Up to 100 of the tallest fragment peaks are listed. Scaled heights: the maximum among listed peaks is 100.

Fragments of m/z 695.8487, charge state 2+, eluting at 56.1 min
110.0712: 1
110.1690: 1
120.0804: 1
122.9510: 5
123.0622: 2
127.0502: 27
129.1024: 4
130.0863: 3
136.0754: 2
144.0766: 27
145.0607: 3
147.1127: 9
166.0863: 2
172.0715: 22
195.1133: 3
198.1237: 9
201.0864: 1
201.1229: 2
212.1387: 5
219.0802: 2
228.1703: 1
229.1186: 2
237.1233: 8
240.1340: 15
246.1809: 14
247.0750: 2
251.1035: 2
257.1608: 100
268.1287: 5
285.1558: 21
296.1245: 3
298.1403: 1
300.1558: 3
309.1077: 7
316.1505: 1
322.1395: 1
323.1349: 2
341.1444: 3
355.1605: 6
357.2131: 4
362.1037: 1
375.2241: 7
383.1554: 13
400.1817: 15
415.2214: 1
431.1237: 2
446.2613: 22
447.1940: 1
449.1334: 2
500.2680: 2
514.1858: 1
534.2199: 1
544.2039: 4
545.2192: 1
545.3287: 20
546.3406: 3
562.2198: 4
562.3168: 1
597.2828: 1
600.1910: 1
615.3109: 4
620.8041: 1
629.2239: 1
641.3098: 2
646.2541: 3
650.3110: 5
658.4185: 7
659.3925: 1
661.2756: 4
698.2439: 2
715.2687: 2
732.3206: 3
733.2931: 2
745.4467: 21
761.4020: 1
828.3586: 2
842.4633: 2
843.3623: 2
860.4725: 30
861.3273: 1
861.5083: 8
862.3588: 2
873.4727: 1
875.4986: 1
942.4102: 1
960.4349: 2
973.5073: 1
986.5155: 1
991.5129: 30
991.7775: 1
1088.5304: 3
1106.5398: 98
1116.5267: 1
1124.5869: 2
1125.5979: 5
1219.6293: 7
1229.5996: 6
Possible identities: {"(+57.02)-NLDMDSIVAEVK": "75%", "anything else": "25%"}
Observed mass: 1389.683 Da
Peak annotations: [(129.1024, "y1-H2O"), (130.0863, "y1-NH3"), (144.0766, "a1"), (147.1127, "y1"), (172.0715, "b1"), (201.0864, "int AE"), (201.1229, "int SI"), (219.0802, "int DM-CO"), (228.1703, "y2-H2O"), (229.1186, "int LD"), (246.1809, "y2"), (247.0750, "int DM"), (257.1608, "a2"), (268.1287, "b2-NH3"), (285.1558, "b2"), (298.1403, "int DSI-H2O"), (300.1558, "int VAE"), (316.1505, "int DSI"), (357.2131, "y3-H2O"), (362.1037, "int DMD"), (375.2241, "y3"), (383.1554, "b3-NH3"), (400.1817, "b3"), (415.2214, "int DSIV"), (446.2613, "y4"), (447.1940, "int MDSI"), (449.1334, "int DMDS"), (545.3287, "y5"), (629.2239, "b5-NH3"), (646.2541, "b5"), (658.4185, "y6"), (715.2687, "b6-H2O"), (745.4467, "y7"), (828.3586, "b7-H2O"), (842.4633, "y8-H2O"), (860.4725, "y8"), (973.5073, "y9-H2O"), (991.5129, "y9"), (1088.5304, "y10-H2O"), (1106.5398, "y10"), (1219.6293, "y11")]

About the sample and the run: The sample originates from Scophthalmus maximus. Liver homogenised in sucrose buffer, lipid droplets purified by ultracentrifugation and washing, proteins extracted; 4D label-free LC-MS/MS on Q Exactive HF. Sample conditions: material: liver lipid droplets; time: 48 hours post-injection; treatment: PBS injection (control). Digestion enzyme: trypsin. Precursors were fragmented using HCD; instrument: Q Exactive HF.